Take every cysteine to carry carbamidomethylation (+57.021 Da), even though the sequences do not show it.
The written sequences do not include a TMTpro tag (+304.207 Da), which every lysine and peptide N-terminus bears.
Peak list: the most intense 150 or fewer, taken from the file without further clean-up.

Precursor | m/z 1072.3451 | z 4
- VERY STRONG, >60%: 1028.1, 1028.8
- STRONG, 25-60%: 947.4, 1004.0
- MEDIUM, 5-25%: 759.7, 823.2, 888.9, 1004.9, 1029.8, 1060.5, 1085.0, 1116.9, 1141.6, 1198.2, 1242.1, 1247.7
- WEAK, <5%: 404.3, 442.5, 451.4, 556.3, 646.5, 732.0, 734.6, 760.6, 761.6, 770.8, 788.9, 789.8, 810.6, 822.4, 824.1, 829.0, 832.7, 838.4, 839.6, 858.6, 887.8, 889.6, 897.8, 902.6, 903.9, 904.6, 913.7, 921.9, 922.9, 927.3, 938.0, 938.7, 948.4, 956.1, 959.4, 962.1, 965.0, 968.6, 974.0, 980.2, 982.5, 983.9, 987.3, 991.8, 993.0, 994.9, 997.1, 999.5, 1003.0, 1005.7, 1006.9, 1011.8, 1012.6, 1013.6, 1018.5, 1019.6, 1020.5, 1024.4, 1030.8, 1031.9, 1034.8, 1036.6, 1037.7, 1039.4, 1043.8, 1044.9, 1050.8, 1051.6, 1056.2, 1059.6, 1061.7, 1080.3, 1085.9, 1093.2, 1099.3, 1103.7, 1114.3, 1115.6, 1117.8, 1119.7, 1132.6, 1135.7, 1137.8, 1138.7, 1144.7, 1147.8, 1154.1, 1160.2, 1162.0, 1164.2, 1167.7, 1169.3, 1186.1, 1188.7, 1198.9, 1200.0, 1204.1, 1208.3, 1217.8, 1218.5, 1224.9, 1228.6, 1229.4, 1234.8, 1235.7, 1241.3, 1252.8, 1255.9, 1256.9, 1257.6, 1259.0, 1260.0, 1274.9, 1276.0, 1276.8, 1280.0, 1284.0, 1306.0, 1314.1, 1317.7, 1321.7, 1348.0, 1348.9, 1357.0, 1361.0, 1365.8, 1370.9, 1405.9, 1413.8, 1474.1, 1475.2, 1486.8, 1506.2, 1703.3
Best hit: VLELPYQGEELSMVILLPDDIEDESTGLKK
Confidence: firm
PTMs: only the fixed ones | Formula: C174[13C]21H320N36[15N]6O61S | Calculated monoisotopic mass: 4285.3476 Da | Precursor error: +0.9 ppm | Explained intensity: 53% | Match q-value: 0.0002 | Organism: Homo sapiens | Measured neutral mass: 4285.351 Da | Order not shown by the fragments: V1-L4, P5-Y6, G8-M13, P18-D23, S25-K29
Ion assignments: 451.4 is y1; 1242.1 is y6; 1370.9 is y7; 1028.1 is y13++; 1085.0 is y14++; 1141.6 is y15++; 1198.2 is y16++; 1247.7 is y17++; 759.7 is b4; 1019.6 is b6; 1147.8 is b7; 947.4 is b14++; 1004.0 is b15++; 1060.5 is b16++; 1116.9 is b17++; 1224.9 is y6-NH3; 823.2 is b12-H2O++; 888.9 is b13-H2O++; 760.6 is b4 M+1; 1020.5 is b6 M+1

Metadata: The sample is from Homo sapiens. Sample conditions: strain: Ramos; material: cells. Digestion of the proteins employed trypsin. Fragmentation used: CID. Low-resolution MS/MS; allow 0.5 m/z on fragment masses.